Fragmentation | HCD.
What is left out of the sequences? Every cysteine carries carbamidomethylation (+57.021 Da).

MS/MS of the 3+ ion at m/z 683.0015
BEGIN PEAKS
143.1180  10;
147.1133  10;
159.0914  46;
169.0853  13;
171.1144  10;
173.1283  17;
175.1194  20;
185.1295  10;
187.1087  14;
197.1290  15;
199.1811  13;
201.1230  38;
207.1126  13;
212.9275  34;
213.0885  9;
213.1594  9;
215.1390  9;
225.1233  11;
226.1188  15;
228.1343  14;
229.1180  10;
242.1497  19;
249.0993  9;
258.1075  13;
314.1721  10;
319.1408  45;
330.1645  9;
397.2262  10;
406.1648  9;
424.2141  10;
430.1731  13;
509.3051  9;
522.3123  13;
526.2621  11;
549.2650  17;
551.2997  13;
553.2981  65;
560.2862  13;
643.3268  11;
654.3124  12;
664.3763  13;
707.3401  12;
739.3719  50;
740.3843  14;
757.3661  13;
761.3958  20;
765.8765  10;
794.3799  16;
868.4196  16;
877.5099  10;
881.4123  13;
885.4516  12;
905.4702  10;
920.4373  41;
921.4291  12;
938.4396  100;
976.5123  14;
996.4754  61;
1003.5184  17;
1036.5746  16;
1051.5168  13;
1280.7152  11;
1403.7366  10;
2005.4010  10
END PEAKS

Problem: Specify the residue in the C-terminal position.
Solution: Y, tyrosine.

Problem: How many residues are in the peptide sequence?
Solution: 17 residues in total.

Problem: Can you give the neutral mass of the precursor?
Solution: 2045.983 Da, from (m/z − 1.00728) × 3.

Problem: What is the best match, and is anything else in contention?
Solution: [Acetyl]-GDKPIWEQIGSSFIQHY (confidence 99%)

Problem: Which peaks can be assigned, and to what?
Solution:
y2: 319.14
y4: 560.29
y5: 707.34
y6: 794.38
y7: 881.41
y8: 938.44
y9: 1051.52
y9^2: 526.26
b5: 553.30
b6: 739.37
b7: 868.42
b8: 996.48
y3-NH3: 430.17
y8-H2O: 920.44
internal QI: 242.15
internal EQ: 258.11
immonium W: 159.09